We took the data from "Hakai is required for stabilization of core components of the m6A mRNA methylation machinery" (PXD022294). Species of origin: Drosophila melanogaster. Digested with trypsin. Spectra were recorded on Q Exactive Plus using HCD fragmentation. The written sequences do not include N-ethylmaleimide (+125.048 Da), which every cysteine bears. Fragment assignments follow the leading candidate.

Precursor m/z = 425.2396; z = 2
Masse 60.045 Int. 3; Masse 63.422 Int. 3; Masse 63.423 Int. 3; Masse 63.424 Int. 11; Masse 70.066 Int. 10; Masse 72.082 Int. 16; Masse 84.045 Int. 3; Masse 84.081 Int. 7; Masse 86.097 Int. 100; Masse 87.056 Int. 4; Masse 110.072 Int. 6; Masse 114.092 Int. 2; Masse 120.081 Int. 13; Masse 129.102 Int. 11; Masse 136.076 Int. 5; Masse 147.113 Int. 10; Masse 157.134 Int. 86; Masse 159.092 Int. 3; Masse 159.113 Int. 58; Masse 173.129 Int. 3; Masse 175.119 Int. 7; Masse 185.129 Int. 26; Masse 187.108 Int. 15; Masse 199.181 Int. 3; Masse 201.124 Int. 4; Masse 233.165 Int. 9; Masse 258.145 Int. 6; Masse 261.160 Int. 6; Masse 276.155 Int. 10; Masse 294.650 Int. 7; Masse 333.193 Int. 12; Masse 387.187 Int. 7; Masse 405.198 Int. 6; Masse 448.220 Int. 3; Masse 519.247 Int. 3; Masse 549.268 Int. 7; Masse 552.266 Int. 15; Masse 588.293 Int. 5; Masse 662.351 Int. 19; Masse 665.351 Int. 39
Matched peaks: 86.097 -> Imm-L/I, 157.134 -> a2, 665.351 -> y5, 185.129 -> b2, 552.266 -> y4, 120.081 -> Imm-F, 129.102 -> y1-H2O, 147.113 -> y1, 276.155 -> y2, 233.165 -> int. LF-CO, 84.081 -> Imm-K-NH3, 387.187 -> y3-H2O, 261.160 -> int. LF, 258.145 -> y2-H2O, 405.198 -> y3, 84.045 -> Imm-E-H2O, 519.247 -> int. LFEE
Peptide: AILFEEK
Estimated confidence: 99%
Elemental formula: C40H64N8O12
Precursor error: +0.3 ppm
Bond coverage: 5 of 6
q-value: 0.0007
Precursor neutral mass: 848.465 Da
Order not fixed by the main ion series: A1-I2